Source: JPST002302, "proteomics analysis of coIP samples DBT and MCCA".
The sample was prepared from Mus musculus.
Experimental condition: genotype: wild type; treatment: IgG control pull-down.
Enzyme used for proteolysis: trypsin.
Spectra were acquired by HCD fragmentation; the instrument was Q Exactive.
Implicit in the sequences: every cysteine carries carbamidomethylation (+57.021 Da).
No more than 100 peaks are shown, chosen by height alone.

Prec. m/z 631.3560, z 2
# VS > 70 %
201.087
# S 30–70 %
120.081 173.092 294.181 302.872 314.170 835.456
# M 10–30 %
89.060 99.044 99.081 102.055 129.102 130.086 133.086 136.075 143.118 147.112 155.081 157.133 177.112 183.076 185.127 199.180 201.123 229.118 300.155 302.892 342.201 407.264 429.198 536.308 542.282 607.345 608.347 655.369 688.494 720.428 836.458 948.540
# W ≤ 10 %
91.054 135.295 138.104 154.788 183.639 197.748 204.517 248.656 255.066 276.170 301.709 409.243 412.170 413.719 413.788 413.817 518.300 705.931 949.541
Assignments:
147.112,y1
294.181,y2
407.264,y3
536.308,y4
607.345,y5
720.428,y6
835.456,y7
948.540,y8
201.087,b2
314.170,b3
542.282,b5
655.369,b6
129.102,y1-H2O
130.086,y1-NH3
276.170,y2-H2O
518.300,y4-H2O
183.076,b2-H2O
409.243,b4-H2O
102.055,a1
173.092,a2
157.133,internal AL-CO
185.127,internal AL
201.123,internal LD-CO
229.118,internal LD
300.155,internal DIA
342.201,internal LLD
429.198,internal DIAE
120.081,immonium F
608.347,y5 iso1
836.458,y7 iso1
949.541,y8 iso1
What it could be:
- Q[Deamidated]ALLDIAELFK (near certain)
Calculated monoisotopic mass: 1260.6966 Da | Precursor error: +0.7 ppm | Matched intensity: 69% | Backbone bonds with an ion: 9 of 10 | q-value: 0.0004 | Source protein: Carnitine O-palmitoyltransferase 1, muscle isoform (Cpt1b, Q924X2) | Protein positions: 756-766 | Taxon: Mus musculus | Order not fixed by the main ion series: Q1-A2